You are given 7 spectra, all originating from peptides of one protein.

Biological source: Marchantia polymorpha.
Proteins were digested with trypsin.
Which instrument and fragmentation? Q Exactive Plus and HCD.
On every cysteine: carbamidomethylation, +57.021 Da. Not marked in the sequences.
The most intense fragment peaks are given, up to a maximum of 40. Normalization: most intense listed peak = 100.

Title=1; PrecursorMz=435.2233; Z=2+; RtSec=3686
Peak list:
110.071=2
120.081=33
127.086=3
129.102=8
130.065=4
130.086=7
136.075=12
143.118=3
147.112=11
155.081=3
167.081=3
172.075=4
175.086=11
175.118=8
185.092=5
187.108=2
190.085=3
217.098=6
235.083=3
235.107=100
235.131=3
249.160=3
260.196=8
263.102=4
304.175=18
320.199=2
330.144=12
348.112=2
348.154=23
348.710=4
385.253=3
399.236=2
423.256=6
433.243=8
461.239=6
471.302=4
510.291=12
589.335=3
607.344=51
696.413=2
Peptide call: DFPSYIK (confident, 99%)
Peak labels: y1 147.112 | y2 260.196 | y3 423.256 | y4 510.291 | y5 607.344 | y5++ 304.175 | b2 263.102 | y1-H2O 129.102 | y1-NH3 130.086 | y5-H2O 589.335 | a2 235.107 | int. PS-H2O 167.081 | int. PS 185.092 | int. PSY-H2O 330.144 | int. PSY 348.154 | int. PSYI 461.239 | imm(F) 120.081 | imm(Y) 136.075

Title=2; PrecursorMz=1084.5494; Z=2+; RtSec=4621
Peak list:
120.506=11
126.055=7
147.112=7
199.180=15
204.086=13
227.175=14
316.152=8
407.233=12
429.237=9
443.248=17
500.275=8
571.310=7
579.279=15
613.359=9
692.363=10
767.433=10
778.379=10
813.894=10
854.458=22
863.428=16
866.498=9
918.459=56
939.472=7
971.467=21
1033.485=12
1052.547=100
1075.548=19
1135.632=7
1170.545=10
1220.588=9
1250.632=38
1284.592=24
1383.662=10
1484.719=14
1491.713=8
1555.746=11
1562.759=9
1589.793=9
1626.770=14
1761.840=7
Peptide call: LITDVAATVNHDPEIGDM(+15.99)LK (confident, 99%)
Peak labels: y1 147.112 | y3 407.233 | y5 579.279 | y6 692.363 | y8 918.459 | y9 1033.485 | y10 1170.545 | y11 1284.592 | y12 1383.662 | y13 1484.719 | y14 1555.746 | y14++ 778.379 | y15 1626.770 | y15++ 813.894 | y16++ 863.428 | y18++ 971.467 | b2 227.175 | b4 443.248 | b6 613.359 | b11 1135.632 | b12 1250.632 | b15 1589.793 | b17 1761.840 | y8-CH4SO 854.458 | y11-CH4SO 1220.588 | b8-H2O 767.433 | b9-H2O 866.498 | a2 199.180 | p-CH4SO++ 1052.547 | p-H2O++ 1075.548 | int. TDV 316.152 | int. ITDV 429.237

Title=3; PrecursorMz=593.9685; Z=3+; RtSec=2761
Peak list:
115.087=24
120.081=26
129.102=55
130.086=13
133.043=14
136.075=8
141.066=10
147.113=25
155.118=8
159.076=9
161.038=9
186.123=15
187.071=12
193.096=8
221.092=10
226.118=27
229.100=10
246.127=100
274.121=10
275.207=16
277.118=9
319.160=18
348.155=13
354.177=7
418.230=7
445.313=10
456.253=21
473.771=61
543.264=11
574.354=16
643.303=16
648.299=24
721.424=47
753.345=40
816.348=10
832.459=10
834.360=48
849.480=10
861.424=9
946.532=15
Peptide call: ADGKFEADPQFEAVKK (confident, 99%)
Peak labels: y1 147.113 | y2 275.207 | y4 445.313 | y5 574.354 | y6 721.424 | y7 849.480 | y8 946.532 | y8++ 473.771 | b2 187.071 | b6 648.299 | b8 834.360 | b14++ 753.345 | y1-H2O 129.102 | y1-NH3 130.086 | y7-NH3 832.459 | b4-H2O 354.177 | b8-H2O 816.348 | a2 159.076 | int. GK 186.123 | int. PQ 226.118 | int. FE 277.118 | int. FEA 348.155 | imm(F) 120.081

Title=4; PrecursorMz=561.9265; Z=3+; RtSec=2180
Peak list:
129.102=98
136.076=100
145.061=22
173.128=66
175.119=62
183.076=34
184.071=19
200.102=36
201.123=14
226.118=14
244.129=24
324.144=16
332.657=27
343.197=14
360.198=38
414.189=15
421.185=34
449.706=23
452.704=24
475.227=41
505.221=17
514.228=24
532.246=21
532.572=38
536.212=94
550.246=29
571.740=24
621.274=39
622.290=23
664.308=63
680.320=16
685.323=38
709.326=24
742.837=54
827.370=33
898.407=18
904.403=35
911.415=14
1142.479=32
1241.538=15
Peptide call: AQDKVDEAYKDMDR (confident, 99%)
Peak labels: y1 175.119 | y3 421.185 | y4 536.212 | y5 664.308 | y5++ 332.657 | y6 827.370 | y6++ 414.189 | y7 898.407 | y7++ 449.706 | y8++ 514.228 | y9 1142.479 | y9++ 571.740 | y10 1241.538 | y10++ 621.274 | y11++ 685.323 | y12++ 742.837 | b2 200.102 | y5-NH3++ 324.144 | y8-H2O++ 505.221 | b2-NH3 183.076 | int. DK 244.129 | int. DKV 343.197 | imm(Y) 136.076

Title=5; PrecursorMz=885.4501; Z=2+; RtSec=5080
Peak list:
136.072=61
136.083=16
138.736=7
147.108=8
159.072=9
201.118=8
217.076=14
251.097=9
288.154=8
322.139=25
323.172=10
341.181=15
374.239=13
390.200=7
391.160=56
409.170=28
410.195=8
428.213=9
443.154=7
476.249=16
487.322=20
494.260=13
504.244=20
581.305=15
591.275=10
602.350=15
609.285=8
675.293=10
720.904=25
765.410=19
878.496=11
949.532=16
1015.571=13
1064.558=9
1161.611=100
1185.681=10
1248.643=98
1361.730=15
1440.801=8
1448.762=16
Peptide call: TGYSISPDALYDIQVK (confident, 99%)
Peak labels: y3 374.239 | y4 487.322 | y5 602.350 | y6 765.410 | y7 878.496 | y8 949.532 | y9 1064.558 | y10 1161.611 | y10++ 581.305 | y11 1248.643 | y12 1361.730 | y13 1448.762 | b3 322.139 | b4 409.170 | b6 609.285 | b4-H2O 391.160 | b5-H2O 504.244 | b6-H2O 591.275 | int. SIS 288.154 | int. PDALYD 675.293

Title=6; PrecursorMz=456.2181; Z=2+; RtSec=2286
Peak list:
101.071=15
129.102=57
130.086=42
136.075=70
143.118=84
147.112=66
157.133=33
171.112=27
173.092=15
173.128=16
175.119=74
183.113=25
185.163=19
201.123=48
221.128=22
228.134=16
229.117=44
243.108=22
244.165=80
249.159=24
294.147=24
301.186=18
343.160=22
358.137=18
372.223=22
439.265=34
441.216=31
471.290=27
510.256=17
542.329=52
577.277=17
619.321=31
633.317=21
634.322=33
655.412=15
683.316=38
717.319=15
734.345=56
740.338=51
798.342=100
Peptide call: IDNQFM(+15.99)K (confident, 99%)
Peak labels: y1 147.112 | y2 294.147 | y3 441.216 | y5 683.316 | y6 798.342 | b2 229.117 | b3 343.160 | y1-H2O 129.102 | y1-NH3 130.086 | y5-CH4SO 619.321 | y6-CH4SO 734.345 | a2 201.123 | int. DNQ 358.137 | imm(Q) 101.071

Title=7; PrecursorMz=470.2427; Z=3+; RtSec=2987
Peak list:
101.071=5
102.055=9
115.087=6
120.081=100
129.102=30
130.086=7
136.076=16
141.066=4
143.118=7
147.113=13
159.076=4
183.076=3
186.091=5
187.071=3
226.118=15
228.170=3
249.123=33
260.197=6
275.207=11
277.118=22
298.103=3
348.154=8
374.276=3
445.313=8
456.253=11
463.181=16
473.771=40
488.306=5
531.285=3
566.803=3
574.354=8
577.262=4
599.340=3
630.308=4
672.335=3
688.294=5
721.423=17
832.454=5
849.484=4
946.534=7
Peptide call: FEADPQFEAVKK (confident, 99%)
Peak labels: y1 147.113 | y2 275.207 | y3 374.276 | y4 445.313 | y5 574.354 | y6 721.423 | y7 849.484 | y8 946.534 | y8++ 473.771 | y9++ 531.285 | y10++ 566.803 | b2 277.118 | b3 348.154 | b4 463.181 | b6 688.294 | y1-H2O 129.102 | y1-NH3 130.086 | y7-NH3 832.454 | a2 249.123 | int. AD-CO 159.076 | int. AD 187.071 | int. PQ 226.118 | int. VK 228.170 | int. PQFEAV 672.335 | imm(Q) 101.071 | imm(E) 102.055 | imm(F) 120.081

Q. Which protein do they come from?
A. Alpha-1,4 glucan phosphorylase (AXG93_4145s1050, A0A176WM91).

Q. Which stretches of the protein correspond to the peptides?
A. IDNQFMK (470-476), TGYSISPDALYDIQVK (663-678), LITDVAATVNHDPEIGDMLK (736-755), ADGKFEADPQFEAVKK (840-855), FEADPQFEAVKK (844-855), DFPSYIK (891-897), AQDKVDEAYKDMDR (898-911).

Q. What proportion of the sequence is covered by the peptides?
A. That is 80 of 948 residues, so 8%.